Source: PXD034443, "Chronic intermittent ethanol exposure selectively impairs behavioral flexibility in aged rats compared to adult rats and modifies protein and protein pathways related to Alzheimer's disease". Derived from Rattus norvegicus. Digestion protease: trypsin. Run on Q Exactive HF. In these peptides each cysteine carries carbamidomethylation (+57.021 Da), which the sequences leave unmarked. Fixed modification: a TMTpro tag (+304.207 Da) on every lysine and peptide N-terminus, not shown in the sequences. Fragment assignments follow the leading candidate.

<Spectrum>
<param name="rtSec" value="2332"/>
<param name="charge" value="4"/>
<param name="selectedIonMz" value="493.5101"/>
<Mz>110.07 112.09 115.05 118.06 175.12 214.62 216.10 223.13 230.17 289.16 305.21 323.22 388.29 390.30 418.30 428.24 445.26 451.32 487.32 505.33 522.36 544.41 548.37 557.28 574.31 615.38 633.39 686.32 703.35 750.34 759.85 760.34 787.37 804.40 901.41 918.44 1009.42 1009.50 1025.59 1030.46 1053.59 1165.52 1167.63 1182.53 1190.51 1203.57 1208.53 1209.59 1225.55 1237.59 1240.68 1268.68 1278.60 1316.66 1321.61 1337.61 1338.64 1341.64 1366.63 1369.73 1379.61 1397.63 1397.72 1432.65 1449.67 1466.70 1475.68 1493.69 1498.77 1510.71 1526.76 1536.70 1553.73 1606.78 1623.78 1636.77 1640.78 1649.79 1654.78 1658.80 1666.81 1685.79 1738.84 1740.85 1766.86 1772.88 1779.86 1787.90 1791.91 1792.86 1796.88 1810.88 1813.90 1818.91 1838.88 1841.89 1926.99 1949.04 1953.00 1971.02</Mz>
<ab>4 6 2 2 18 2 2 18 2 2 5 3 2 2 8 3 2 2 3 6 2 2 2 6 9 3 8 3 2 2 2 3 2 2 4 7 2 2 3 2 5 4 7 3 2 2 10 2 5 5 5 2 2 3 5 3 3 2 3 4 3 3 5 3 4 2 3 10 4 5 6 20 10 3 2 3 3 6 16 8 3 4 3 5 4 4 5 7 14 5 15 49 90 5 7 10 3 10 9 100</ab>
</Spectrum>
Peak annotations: 175.12 [y(1)], 445.26 [y(3)], 223.13 [y(3)²⁺], 574.31 [y(4)], 703.35 [y(5)], 804.40 [y(6)], 918.44 [y(7)], 1225.55 [y(10)], 1338.64 [y(11)], 1466.70 [y(12)], 1553.73 [y(13)], 418.30 [b(1)], 505.33 [b(2)], 633.39 [b(3)], 1053.59 [b(7)], 1167.63 [b(8)], 1268.68 [b(9)], 1397.72 [b(10)], 1526.76 [b(11)], 428.24 [y(3)-NH3], 214.62 [y(3)-NH3²⁺], 557.28 [y(4)-NH3], 686.32 [y(5)-NH3], 787.37 [y(6)-NH3], 901.41 [y(7)-NH3], 1208.53 [y(10)-NH3], 1321.61 [y(11)-NH3], 1449.67 [y(12)-NH3], 1536.70 [y(13)-NH3], 487.32 [b(2)-H2O], 615.38 [b(3)-H2O], 1623.78 [b(12)-NH3], 390.30 [a(1)], 1025.59 [a(7)], 1240.68 [a(9)], 1369.73 [a(10)], 1498.77 [a(11)], 1971.02 [precursor], 112.09 [imm(R-NH3)], 305.21 [cleaved tag]
Potential peptides: {"LSQIGVENTEENRR with a sodium ion in place of a proton (+21.982 Da); the site is not settled": "probable"}
Species: Rattus norvegicus; Measured neutral mass: 1970.011 Da